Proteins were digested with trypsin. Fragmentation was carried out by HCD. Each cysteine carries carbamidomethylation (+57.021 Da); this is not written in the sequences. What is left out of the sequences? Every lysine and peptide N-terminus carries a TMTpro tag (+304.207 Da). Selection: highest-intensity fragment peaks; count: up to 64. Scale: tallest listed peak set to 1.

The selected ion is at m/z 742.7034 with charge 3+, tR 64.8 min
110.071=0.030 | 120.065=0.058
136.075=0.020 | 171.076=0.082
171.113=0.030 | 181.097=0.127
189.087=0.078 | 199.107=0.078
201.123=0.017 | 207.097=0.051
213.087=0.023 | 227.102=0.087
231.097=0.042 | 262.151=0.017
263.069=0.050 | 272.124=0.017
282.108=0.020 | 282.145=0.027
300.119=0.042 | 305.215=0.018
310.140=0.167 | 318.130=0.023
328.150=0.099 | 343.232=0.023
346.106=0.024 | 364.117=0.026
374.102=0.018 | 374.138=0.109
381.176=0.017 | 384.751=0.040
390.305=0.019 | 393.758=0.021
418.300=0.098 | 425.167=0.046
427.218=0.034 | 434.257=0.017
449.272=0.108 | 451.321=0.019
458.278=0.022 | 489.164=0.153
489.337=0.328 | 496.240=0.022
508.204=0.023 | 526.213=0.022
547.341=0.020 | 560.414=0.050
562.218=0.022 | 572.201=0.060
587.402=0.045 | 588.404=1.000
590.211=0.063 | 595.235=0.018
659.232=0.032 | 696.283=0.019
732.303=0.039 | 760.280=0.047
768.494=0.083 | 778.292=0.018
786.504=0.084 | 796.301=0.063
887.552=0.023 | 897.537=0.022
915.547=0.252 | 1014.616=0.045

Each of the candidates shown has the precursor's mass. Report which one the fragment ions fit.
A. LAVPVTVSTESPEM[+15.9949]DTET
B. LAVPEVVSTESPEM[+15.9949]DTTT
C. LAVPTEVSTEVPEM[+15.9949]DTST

C = LAVPTEVSTEVPEM[+15.9949]DTST. Matched b and y ions per candidate: 4 for A, 4 for B and 9 for C.

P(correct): 99%
Annotated peaks: 120.065 [y1]; 207.097 [y2]; 796.301 [y7]; 418.300 [b1]; 489.337 [b2]; 588.404 [b3]; 786.504 [b5]; 915.547 [b6]; 1014.616 [b7]; 189.087 [y2-H2O]; 732.303 [y7-CH4SO]; 778.292 [y7-H2O]; 768.494 [b5-H2O]; 897.537 [b6-H2O]; 390.305 [a1]; 560.414 [a3]; 887.552 [a6]; 171.113 [int(AV)]; 181.097 [int(PT-H2O)]; 199.107 [int(PT)]; 213.087 [int(TE-H2O)]; 227.102 [int(PE)]; 231.097 [int(TE)]; 263.069 [int(M[+15.9949]D)]; 300.119 [int(STE-H2O)]; 310.140 [int(PTE-H2O)]; 318.130 [int(STE)]; 328.150 [int(PTE)]; 346.106 [int(M[+15.9949]DT-H2O)]; 364.117 [int(M[+15.9949]DT)]; 374.138 [int(PEM[+15.9949])]; 427.218 [int(VPTE)]; 489.164 [int(PEM[+15.9949]D)]; 590.211 [int(PEM[+15.9949]DT)]; 305.215 [intact tag]